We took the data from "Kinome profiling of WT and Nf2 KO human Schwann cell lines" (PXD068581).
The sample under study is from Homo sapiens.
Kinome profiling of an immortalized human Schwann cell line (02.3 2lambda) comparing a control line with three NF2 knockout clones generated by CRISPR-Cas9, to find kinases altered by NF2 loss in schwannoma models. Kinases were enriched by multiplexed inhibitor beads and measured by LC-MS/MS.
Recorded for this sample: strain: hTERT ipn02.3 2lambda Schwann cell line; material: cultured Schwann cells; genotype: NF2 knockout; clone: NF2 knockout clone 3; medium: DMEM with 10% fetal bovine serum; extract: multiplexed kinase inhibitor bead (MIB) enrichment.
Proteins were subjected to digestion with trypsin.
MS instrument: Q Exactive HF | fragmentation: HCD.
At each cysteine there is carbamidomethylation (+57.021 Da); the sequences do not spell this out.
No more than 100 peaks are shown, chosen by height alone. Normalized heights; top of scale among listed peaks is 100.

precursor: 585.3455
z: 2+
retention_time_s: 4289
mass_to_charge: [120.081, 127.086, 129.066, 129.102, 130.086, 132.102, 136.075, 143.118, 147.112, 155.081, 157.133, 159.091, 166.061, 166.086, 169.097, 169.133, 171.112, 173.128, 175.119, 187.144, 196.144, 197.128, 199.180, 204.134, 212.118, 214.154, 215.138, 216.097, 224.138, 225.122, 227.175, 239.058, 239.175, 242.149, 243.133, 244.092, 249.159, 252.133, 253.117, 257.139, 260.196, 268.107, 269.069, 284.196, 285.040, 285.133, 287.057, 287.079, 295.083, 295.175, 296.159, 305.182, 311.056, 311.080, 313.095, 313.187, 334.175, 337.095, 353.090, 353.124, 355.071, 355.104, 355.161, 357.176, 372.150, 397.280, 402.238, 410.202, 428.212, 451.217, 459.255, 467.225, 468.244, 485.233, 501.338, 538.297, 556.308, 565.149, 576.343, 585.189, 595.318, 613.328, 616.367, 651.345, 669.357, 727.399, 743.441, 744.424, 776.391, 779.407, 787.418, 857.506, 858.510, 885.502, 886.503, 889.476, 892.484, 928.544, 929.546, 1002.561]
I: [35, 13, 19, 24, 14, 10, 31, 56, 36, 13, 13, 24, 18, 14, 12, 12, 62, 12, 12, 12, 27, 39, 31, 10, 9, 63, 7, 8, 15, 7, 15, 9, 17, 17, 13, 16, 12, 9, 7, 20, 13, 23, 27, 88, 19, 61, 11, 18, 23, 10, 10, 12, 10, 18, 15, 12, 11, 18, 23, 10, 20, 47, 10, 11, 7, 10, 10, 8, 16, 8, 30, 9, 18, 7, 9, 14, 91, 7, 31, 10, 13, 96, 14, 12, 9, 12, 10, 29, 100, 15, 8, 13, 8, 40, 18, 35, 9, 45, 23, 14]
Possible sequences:
1. QIALQDQLLK, 99%
Modifications: none | Mass error: -4.4 ppm | Matched intensity: 21% | Backbone bonds with an ion: 7 of 9 | Protein: Thyroid receptor-interacting protein 11 (TRIP11, Q15643) | Species: Homo sapiens | Precursor neutral mass: 1168.676 Da
Ion assignments:
* 214.154 = a2
* 928.544 = y8
* 147.112 = y1
* 576.343 = precursor-H2O++
* 744.424 = y6
* 129.102 = y1-H2O
* 929.546 = y8 13C
* 242.149 = b2
* 779.407 = b7-H2O
* 224.138 = b2-H2O
* 130.086 = y1-NH3
* 616.367 = y5
* 260.196 = y2
* 857.506 = y7
* 727.399 = y6-NH3
* 313.187 = b3
* 651.345 = b6-H2O
* 296.159 = b3-NH3
* 295.175 = b3-H2O
* 669.357 = b6
* 501.338 = y4
* 892.484 = b8-H2O
* 858.510 = y7 13C
* 225.122 = b2-NH3